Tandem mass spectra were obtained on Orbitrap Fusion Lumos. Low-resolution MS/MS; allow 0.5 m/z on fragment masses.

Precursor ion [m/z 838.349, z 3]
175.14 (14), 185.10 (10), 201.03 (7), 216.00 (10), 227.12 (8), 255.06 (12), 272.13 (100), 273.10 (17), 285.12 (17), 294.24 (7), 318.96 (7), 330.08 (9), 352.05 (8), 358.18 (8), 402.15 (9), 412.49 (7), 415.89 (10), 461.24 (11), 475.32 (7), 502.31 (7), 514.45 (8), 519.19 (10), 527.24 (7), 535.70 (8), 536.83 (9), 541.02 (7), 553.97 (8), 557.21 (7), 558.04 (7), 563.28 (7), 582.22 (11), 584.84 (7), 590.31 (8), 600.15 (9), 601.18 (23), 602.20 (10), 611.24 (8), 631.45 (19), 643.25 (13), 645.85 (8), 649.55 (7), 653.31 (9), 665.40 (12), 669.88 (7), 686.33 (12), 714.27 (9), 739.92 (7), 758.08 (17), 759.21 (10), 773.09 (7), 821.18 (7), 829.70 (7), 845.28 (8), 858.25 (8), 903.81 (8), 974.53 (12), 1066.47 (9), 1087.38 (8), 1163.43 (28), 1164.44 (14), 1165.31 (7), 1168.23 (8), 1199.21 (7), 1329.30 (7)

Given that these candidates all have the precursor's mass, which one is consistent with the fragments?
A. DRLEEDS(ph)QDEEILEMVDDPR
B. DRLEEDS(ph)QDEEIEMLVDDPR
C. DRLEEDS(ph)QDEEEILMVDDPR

Result: B, DRLEEDS(ph)QDEEIEMLVDDPR. Totals of matched b and y ions: 14 for A, 17 for B and 14 for C.

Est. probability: 0.99
Assigned peaks: 175.14 is y1+, 255.06 is b2-NH3+ or y2-NH3+, 272.13 is y2+ or b2+, 502.31 is y4+, 527.24 is b8++, 535.70 is b9-H3PO4++, 584.84 is b9++, 601.18 is y5+, 602.20 is y5+ iso1, 643.25 is b5+, 714.27 is y6+, 758.08 is b6+, 759.21 is b6+ iso1, 845.28 is y7+, 974.53 is y8+, 1087.38 is y9+, 1168.23 is b9+